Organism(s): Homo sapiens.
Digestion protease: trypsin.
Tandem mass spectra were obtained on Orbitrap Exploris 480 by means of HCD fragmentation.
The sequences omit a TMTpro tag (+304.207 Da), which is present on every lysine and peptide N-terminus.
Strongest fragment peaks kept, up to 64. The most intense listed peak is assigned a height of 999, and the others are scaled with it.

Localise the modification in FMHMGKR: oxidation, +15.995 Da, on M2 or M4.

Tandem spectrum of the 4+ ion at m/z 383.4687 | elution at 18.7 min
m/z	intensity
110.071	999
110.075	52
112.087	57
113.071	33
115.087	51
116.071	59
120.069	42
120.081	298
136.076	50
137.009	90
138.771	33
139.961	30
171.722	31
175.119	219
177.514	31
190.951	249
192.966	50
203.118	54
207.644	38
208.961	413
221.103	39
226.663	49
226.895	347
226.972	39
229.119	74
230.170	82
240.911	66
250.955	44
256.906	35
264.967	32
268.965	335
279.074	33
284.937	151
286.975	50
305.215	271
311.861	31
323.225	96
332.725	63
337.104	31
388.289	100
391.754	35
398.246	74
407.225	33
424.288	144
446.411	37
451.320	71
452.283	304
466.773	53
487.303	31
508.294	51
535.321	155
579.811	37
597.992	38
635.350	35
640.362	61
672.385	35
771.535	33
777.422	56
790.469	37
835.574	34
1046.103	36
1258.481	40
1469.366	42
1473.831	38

The ions y4++ at 398.246 and y5++ at 466.773 fit M2 and not M4. The modification is located at M2, i.e. FM[+15.9949]HMGKR.

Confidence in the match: high, 95%
Ion assignments: 110.071 imm H; 112.087 imm R-NH3; 120.081 imm F; 175.119 y1+; 305.215 cleaved tag; 332.725 y3++; 398.246 y4++; 424.288 a1+; 452.283 b1+; 466.773 y5++; 535.321 b2-CH4SO+